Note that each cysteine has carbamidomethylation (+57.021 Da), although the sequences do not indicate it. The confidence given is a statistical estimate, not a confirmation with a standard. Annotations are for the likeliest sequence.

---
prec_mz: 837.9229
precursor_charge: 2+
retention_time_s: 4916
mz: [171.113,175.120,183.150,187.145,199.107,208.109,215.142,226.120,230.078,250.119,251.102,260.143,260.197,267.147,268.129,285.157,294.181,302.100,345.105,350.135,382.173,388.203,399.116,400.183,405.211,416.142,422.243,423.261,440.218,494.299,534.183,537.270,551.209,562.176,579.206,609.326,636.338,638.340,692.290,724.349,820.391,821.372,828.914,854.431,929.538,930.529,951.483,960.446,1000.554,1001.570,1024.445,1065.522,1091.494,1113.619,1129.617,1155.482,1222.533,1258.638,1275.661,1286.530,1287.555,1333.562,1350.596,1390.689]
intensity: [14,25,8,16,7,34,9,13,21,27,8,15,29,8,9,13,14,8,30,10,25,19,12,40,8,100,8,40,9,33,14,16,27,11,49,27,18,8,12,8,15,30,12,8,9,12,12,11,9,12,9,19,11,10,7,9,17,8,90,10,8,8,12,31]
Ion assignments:
y(2) +FK	294.181
y(3) +Q	422.243
y(4) +D	537.270
y(5) +V	636.338
y(8) +DTV	951.483
y(9) +N	1065.522
y(11) +PL	1275.661
y(11)²⁺	638.340
y(12) +D	1390.689
b(2) +(+42.01)-NK	285.157
b(3) +D	400.183
y(3)-NH3	405.211
y(11)-NH3	1258.638
b(2)-H2O	267.147
b(2)-NH3	268.129
b(3)-H2O	382.173
b(7)-H2O	821.372
precursor-H2O²⁺	828.914
int(DPLN)	440.218
Putative peptide: (+42.01)-NKDPLNDTVVDQFK [likely] or NK(+42.01)DPLNDTVVDQFK [unlikely]
Positional isomers that this scan does not fully resolve.

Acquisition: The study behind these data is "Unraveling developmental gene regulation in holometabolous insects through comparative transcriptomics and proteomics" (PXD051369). Species of origin: Bombyx mori. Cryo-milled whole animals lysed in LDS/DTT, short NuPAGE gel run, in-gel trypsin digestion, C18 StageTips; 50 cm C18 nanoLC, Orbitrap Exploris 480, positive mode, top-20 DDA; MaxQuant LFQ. Proteins were cut into peptides with trypsin. Mass spectrometer: Orbitrap Exploris 480. Fragmentation method: HCD.